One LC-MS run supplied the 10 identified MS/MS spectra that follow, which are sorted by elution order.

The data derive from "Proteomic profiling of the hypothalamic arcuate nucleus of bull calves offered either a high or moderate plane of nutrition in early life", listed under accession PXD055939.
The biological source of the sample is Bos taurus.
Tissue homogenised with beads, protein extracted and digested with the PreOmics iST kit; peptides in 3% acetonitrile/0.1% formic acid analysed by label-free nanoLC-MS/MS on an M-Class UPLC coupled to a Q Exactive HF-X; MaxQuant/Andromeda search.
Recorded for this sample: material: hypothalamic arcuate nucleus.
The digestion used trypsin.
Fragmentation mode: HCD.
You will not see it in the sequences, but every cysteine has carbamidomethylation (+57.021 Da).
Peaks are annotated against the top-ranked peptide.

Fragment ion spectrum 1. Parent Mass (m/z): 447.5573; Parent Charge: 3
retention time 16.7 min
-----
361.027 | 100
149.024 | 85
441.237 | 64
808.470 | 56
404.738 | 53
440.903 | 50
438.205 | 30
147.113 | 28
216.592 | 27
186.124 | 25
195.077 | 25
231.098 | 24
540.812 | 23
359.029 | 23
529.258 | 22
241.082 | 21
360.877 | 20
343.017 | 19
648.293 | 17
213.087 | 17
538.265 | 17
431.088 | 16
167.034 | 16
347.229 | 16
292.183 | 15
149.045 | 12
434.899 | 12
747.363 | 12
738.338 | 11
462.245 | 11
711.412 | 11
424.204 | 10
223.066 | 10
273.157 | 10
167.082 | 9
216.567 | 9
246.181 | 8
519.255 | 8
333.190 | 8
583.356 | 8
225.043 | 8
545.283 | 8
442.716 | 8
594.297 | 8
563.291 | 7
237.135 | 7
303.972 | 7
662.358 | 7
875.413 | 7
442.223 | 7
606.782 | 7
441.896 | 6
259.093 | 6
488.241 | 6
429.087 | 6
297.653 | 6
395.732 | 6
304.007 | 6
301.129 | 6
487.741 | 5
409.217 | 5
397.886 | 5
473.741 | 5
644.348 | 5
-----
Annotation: 333.190 (y3), 519.255 (y5), 648.293 (y6), 747.363 (y7), 442.716 (y8++), 606.782 (y11++), 594.297 (b5), 297.653 (b5++)
Peptide call: KNDVHVEADSAR
Posterior probability: 0.90

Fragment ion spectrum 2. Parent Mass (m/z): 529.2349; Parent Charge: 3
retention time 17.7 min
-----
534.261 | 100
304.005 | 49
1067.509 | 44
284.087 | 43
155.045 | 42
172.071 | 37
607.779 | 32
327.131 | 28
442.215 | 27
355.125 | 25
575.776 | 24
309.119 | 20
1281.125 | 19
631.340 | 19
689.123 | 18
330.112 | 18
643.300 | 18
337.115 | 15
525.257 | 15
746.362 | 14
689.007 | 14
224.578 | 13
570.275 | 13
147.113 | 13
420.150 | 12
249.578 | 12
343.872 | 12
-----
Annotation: 147.113 (y1), 631.340 (y5), 746.362 (y6), 442.215 (y7++), 1067.509 (y9), 534.261 (y9++), 607.779 (y10++), 643.300 (y11++), 172.071 (b2), 525.257 (y9-H2O++), 575.776 (y10-CH4SO++), 155.045 (b2-NH3), 284.087 (b3-NH3), 355.125 (b4-NH3)
Peptide call: GNEAM[Oxidation]PSHDLNEQK
Posterior probability: 0.99

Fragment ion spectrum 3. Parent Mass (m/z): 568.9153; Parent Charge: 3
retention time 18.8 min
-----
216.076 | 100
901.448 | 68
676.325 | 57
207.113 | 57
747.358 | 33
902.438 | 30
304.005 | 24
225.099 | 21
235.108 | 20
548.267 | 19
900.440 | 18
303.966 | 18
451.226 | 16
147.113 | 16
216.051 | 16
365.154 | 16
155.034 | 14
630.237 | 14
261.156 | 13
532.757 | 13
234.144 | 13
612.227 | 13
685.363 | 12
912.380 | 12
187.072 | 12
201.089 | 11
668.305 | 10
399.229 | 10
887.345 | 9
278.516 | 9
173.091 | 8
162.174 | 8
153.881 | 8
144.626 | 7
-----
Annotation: 147.113 (y1), 261.156 (y3), 548.267 (y6), 676.325 (y8), 747.358 (y9), 201.089 (b2), 630.237 (b7), 887.345 (b10), 612.227 (b7-H2O), 173.091 (a2)
Peptide call: EAGEGGEAEGAAGASAEGGK
Posterior probability: 0.90

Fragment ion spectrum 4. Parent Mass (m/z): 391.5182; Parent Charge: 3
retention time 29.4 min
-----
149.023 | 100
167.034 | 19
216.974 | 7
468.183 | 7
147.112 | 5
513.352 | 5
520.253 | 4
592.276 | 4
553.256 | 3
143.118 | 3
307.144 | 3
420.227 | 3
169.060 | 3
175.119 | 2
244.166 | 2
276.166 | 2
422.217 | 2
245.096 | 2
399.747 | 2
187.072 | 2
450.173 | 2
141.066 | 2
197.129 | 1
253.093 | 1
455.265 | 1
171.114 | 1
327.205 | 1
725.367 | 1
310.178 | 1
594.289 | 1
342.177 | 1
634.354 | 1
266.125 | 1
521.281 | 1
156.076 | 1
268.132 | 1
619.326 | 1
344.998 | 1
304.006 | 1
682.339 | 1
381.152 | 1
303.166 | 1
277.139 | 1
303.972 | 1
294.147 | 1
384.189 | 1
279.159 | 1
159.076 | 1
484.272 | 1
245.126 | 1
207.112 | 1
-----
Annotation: 147.112 (y1), 307.144 (y2), 420.227 (y3), 268.132 (y4++), 592.276 (y5), 253.093 (b2), 468.183 (b5), 520.253 (y10-H2O++), 450.173 (b5-H2O)
Peptide call: DHTGGIGDICK
Posterior probability: 0.90

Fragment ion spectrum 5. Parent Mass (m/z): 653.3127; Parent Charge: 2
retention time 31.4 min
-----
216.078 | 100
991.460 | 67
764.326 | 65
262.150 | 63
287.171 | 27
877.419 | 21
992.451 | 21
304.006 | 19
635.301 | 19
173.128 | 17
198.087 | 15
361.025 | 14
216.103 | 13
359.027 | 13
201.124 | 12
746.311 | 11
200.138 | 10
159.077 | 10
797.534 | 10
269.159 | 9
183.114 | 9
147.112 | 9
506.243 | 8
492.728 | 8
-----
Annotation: 147.112 (y1), 506.243 (y4), 635.301 (y5), 764.326 (y6), 877.419 (y7), 991.460 (y8), 159.077 (b2), 746.311 (y6-H2O), 198.087 (b3-H2O)
Peptide call: ASGVNIEEETEK
Posterior probability: 0.99

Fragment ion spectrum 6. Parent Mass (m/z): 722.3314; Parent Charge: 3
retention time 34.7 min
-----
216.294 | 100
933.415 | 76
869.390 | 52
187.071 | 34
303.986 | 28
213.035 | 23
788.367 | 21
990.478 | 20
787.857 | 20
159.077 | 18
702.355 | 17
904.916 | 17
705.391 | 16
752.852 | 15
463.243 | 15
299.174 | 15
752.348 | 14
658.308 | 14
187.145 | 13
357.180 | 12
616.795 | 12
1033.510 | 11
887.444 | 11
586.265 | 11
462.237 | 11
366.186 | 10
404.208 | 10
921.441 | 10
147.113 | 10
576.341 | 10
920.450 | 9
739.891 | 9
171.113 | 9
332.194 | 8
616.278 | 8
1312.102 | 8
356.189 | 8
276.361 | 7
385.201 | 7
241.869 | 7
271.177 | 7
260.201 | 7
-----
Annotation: 147.113 (y1), 332.194 (y3), 702.355 (y7), 752.348 (y14++), 787.857 (y15++), 869.390 (y16++), 904.916 (y17++), 933.415 (y18++), 187.071 (b2), 357.180 (b4), 887.444 (b9-H2O), 159.077 (a2), 752.852 (y14++ 13C)
Peptide call: DALGAYASRDEEGQGPESGQK
Posterior probability: 0.90

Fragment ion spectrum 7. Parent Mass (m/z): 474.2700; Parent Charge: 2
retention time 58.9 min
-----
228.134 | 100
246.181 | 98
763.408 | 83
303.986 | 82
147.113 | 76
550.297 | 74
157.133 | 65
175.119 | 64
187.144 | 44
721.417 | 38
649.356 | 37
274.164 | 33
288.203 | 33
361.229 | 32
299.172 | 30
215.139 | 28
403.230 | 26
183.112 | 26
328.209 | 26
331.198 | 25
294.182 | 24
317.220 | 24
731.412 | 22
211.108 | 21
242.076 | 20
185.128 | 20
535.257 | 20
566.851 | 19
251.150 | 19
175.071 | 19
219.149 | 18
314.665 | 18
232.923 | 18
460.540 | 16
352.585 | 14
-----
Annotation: 175.119 (y1), 403.230 (y3), 550.297 (y4), 763.408 (y6), 185.128 (b2), 299.172 (b3), 157.133 (a2)
Peptide call: ALNVFVER
Posterior probability: 0.98

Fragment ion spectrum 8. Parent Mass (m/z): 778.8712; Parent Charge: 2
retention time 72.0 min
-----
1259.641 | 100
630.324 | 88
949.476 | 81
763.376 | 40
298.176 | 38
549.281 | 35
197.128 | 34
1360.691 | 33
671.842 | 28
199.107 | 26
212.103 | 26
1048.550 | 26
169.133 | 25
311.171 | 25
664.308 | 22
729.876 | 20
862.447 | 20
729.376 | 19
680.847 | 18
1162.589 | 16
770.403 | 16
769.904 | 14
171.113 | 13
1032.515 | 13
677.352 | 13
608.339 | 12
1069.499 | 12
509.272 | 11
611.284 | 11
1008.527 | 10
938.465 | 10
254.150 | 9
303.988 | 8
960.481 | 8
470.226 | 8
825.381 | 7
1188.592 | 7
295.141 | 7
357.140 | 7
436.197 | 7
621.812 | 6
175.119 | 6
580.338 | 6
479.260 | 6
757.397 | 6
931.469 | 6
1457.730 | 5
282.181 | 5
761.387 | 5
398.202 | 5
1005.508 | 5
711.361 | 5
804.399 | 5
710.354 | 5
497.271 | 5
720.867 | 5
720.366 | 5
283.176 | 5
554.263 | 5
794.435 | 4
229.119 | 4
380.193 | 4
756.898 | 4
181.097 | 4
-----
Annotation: 554.263 (y4), 611.284 (y5), 710.354 (y6), 825.381 (y7), 938.465 (y8), 1069.499 (y9), 761.387 (y7-CH4SO), 1005.508 (y9-CH4SO), 357.140 (b4-H2O), 470.226 (b5-H2O)
Peptide call: ETSGLMLDVGPYM[Oxidation]K
Posterior probability: 0.90
Probable co-eluting peptide: VPTPNVSVVDLTCR, charge 2, m/z 778.91; its peaks: 175.119 (y1), 197.128 (b2), 298.176 (b3), 436.197 (y3), 509.272 (b5), 549.281 (y4), 608.339 (b6), 664.308 (y5), 763.376 (y6), 794.435 (b8), 862.447 (y7), 949.476 (y8), 1048.550 (y9), 1162.589 (y10), 1259.641 (y11), 1360.691 (y12)

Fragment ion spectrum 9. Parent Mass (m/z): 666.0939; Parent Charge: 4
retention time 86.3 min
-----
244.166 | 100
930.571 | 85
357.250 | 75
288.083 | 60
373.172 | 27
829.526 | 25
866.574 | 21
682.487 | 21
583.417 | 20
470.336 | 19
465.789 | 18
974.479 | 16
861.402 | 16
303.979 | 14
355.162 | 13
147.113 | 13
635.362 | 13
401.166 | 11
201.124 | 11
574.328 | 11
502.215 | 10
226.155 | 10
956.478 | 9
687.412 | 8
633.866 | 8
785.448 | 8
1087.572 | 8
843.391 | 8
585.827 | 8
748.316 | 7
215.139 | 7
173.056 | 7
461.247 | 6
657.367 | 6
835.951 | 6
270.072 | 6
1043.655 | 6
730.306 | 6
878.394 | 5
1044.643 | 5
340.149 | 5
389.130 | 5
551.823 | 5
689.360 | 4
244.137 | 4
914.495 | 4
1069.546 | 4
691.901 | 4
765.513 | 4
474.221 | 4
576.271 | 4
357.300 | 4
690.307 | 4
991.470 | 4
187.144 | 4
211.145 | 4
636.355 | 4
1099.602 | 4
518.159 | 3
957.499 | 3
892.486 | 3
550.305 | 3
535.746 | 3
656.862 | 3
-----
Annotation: 147.113 (y1), 785.448 (y8), 914.495 (y9), 1099.602 (y11), 550.305 (y11++), 585.827 (y12++), 635.362 (y13++), 691.901 (y14++), 835.951 (y16++), 892.486 (y17++), 474.221 (b4), 878.394 (b8), 991.470 (b9)
Peptide call: SKEEAFDAICQLVAGKEPANVGVTK
Posterior probability: 0.90
Probable co-eluting peptide: GDDITM[Oxidation]VLILPK, charge 2, m/z 665.87; its peaks: 173.056 (b2), 244.166 (y2), 288.083 (b3), 357.250 (y3), 401.166 (b4), 470.336 (y4), 502.215 (b5), 583.417 (y5), 682.487 (y6), 748.316 (b7), 829.526 (y7), 861.402 (b8), 930.571 (y8), 974.479 (b9), 1043.655 (y9), 1087.572 (b10)

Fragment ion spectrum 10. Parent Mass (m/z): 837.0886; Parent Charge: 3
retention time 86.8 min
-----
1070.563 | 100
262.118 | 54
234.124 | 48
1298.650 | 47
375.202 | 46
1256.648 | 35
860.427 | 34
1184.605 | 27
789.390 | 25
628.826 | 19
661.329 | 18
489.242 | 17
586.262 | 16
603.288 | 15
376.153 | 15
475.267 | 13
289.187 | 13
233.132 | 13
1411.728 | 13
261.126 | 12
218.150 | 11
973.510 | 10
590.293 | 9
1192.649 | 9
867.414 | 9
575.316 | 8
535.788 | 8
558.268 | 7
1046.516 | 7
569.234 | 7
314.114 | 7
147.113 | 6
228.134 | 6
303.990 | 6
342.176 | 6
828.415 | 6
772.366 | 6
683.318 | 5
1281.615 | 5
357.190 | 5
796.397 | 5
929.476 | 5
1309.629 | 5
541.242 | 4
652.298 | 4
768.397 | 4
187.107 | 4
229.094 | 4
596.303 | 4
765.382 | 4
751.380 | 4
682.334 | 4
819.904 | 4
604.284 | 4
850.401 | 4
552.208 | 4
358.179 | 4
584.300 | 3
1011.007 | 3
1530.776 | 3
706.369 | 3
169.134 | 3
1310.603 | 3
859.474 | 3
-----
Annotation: 147.113 (y1), 575.316 (y5), 1046.516 (y9), 1256.648 (y11), 628.826 (y11++), 765.382 (y14++), 929.476 (y17++), 1011.007 (y18++), 261.126 (b2), 376.153 (b3), 489.242 (b4), 652.298 (b5), 1192.649 (y11-CH4SO), 233.132 (a2)
Peptide call: M[Oxidation]LDLYSQISSVPIGYNHPALM[Oxidation]K
Posterior probability: 0.90
Probable co-eluting peptide: NFINNPLAQADWAAK, charge 2, m/z 836.93; its peaks: 218.150 (y2), 262.118 (b2), 289.187 (y3), 375.202 (b3), 475.267 (y4), 590.293 (y5), 603.288 (b5), 661.329 (y6), 789.390 (y7), 860.427 (y8), 973.510 (y9), 1070.563 (y10), 1184.605 (y11), 1298.650 (y12), 1411.728 (y13)